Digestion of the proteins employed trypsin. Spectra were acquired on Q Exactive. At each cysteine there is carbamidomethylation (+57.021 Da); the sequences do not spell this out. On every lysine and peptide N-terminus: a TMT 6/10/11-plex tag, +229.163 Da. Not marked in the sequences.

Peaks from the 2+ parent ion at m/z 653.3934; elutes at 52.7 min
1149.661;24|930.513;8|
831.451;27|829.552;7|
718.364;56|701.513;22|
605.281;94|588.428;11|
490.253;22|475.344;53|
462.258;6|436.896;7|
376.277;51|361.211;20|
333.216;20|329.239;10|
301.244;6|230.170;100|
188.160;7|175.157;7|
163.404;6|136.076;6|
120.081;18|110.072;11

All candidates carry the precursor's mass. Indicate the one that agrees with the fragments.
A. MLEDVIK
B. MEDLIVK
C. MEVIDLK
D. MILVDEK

B, i.e. MEDLIVK. Matched ions (b and y): 5 for A, 10 for B, 4 for C and 3 for D.

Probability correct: 0.99
Peaks accounted for: 230.170: whole tag; 605.281: b3; 718.364: b4; 475.344: y2; 376.277: y1; 831.451: b5; 701.513: y4; 490.253: b2; 333.216: a1; 361.211: b1; 588.428: y3; 930.513: b6; 462.258: a2